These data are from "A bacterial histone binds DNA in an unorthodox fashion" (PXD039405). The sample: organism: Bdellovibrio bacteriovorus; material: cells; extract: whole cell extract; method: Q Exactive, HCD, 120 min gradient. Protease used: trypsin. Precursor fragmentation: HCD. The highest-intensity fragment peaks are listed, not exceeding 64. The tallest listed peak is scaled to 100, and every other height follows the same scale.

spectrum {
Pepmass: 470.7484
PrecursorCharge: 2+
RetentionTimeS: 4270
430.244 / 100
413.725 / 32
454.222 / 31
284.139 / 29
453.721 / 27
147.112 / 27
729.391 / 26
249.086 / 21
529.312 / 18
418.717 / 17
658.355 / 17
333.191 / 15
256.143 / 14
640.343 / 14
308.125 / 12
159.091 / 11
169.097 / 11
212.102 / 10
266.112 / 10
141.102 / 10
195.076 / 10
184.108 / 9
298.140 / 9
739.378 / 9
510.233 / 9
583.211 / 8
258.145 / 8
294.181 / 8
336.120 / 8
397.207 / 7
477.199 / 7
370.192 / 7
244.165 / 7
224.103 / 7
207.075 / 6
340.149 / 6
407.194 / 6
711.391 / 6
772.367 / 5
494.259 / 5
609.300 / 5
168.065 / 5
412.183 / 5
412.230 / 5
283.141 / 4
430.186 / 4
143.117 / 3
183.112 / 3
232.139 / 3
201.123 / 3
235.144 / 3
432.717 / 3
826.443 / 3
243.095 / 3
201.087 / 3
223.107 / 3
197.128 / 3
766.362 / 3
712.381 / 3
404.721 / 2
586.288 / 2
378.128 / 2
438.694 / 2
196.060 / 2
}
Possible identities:
1. NPAEVPWK [0.99]
Error: +0.9 ppm
Explained intensity: 61%
Bond coverage: 7 of 7
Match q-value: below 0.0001
Protein match: Glyceraldehyde-3-phosphate dehydrogenase (B9G79_13380, A0A1Z3NAJ6)
Residues: 78-85
Organism: Bdellovibrio bacteriovorus
Explained peaks: 141.102 PA-CO internal | 147.112 y1 | 159.091 W immonium | 169.097 PA internal | 184.108 a2 | 195.076 b2-NH3 | 197.128 VP internal | 201.087 AE internal | 212.102 b2 | 256.143 PW-CO internal | 266.112 b3-NH3 | 283.141 b3 | 284.139 PW internal | 298.140 PAE internal | 333.191 y2 | 397.207 PAEV internal | 404.721 y7-H2O 2+ | 412.183 b4 | 412.230 y3-H2O | 413.725 y7 2+ | 430.244 y3 | 494.259 PAEVP internal | 529.312 y4 | 640.343 y5-H2O | 658.355 y5 | 729.391 y6 | 826.443 y7